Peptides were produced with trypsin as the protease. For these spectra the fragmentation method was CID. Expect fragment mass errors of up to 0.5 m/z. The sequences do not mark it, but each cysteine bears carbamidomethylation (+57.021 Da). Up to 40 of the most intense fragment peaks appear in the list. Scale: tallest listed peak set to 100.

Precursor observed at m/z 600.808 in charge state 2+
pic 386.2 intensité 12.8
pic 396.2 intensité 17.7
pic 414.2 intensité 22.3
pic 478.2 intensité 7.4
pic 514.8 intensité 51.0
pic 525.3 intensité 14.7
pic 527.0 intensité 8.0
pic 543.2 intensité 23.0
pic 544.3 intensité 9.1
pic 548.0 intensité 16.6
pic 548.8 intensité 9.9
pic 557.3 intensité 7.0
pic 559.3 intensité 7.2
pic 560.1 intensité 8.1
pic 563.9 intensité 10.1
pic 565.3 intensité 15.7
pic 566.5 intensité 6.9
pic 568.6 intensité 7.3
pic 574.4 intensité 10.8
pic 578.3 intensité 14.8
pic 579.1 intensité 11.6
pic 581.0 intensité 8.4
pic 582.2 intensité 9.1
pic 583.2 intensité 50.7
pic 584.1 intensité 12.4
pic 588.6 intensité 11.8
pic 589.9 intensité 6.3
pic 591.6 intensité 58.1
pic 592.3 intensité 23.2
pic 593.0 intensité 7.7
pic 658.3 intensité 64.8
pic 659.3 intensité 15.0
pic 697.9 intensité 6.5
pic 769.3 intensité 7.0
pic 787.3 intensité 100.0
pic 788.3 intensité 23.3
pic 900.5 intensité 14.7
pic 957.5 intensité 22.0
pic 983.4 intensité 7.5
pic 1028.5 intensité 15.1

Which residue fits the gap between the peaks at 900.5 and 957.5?
The difference is 57.0, which corresponds to glycine (G), residue mass 57.0.

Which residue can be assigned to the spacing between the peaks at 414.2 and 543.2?
The interval measures 129.0 and matches glutamate (E), residue mass 129.0.

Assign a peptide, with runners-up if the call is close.
ATAGIEPEDVAK (confidence 0.99)

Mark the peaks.
- 787.3: y(7)
- 658.3: y(6)
- 591.6: prec-H2O^2
- 514.8: y(10)^2
- 788.3: y(7)+i
- 543.2: b(6)
- 414.2: b(5)
- 957.5: y(9)
- 396.2: b(5)-H2O
- 565.3: y(11)^2
- 1028.5: y(10)
- 659.3: y(6)+i
- 525.3: b(6)-H2O
- 900.5: y(8)
- 386.2: a(5)
- 983.4: b(10)